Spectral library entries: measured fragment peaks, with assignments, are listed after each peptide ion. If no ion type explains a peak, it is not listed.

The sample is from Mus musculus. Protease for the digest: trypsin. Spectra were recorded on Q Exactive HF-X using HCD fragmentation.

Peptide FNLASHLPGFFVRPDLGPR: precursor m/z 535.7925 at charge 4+
175.119 ... 1544 y1
262.118 ... 2038 b2
338.182 ... 880 int(SHL)
409.219 ... 909 int(LASH)
442.277 ... 4453 y4
453.251 ... 559 y12+++
528.798 ... 716 y9++
630.845 ... 1379 y11++
679.372 ... 10000 y12++
735.914 ... 1848 y13++
804.442 ... 613 y14++
847.958 ... 820 y15++
883.480 ... 474 y16++
883.978 ... 632 y16++ isotope
1039.564 ... 197 y9-NH3
1186.631 ... 117 y10-NH3
Estimated probability: 99%

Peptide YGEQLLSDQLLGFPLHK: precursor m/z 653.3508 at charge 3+
136.076 ... 10000 imm. Y
147.113 ... 1112 y1
221.092 ... 2149 b2
266.162 ... 1195 y2-H2O
284.171 ... 2557 y2
315.130 ... 1186 int(GEQ)
331.124 ... 961 int(SDQ)
350.134 ... 936 b3
444.211 ... 910 int(LSDQ)
478.189 ... 890 b4
494.309 ... 4445 y4
518.297 ... 600 y9-NH3++
591.279 ... 1305 b5
641.378 ... 728 y5
698.399 ... 6247 y6
704.358 ... 1096 b6
811.482 ... 3769 y7
906.413 ... 758 b8
1016.465 ... 397 b9-H2O
1034.480 ... 1170 b9
1130.541 ... 236 b10-NH3
1147.561 ... 367 b10
1254.693 ... 760 y11
1367.769 ... 344 y12
Estimated probability: 99%

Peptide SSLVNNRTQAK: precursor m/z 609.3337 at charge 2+
84.081 ... 3647 imm. K-NH3
86.097 ... 9145 imm. L/I
129.102 ... 7624 y1-H2O
130.087 ... 2662 y1-NH3
147.077 ... 2432 a2
147.113 ... 5897 y1
175.072 ... 3282 b2
218.150 ... 3550 y2
270.145 ... 10000 b3-H2O
288.155 ... 5926 b3
387.224 ... 937 b4
416.226 ... 798 y7++
465.759 ... 2467 y8++
522.302 ... 3271 y9++
565.816 ... 1341 y10++
600.331 ... 1840 precursor-H2O++
600.826 ... 2644 precursor-NH3++
717.405 ... 1701 y6
814.415 ... 2366 y7-NH3
831.443 ... 8313 y7
913.484 ... 935 y8-NH3
930.511 ... 4254 y8
1000.517 ... 1605 b9
1071.558 ... 1547 b10
Estimated probability: 99%

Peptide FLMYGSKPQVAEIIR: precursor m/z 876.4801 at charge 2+
136.076 ... 1805 imm. Y
175.119 ... 1583 y1
198.124 ... 505 int(PQ-CO)
216.135 ... 898 int(SK)
226.119 ... 520 int(PQ)
233.165 ... 3125 a2
261.160 ... 6069 b2
352.133 ... 321 int(MYG)
392.200 ... 1786 b3
401.287 ... 603 y3
436.219 ... 634 int(YGSK)
439.163 ... 412 int(MYGS)
463.278 ... 355 y8++
525.265 ... 294 int(PQVAE)
527.326 ... 378 y9++
567.290 ... 442 b10-H2O++
601.368 ... 717 y5
680.884 ... 1848 y12++
746.403 ... 2142 y13++
802.945 ... 696 y14++
925.546 ... 10000 y8
1053.650 ... 887 y9
1140.676 ... 987 y10
1151.583 ... 166 b10
1197.695 ... 2769 y11
1351.674 ... 165 b12
1360.759 ... 1687 y12
1491.800 ... 895 y13
Estimated probability: 99%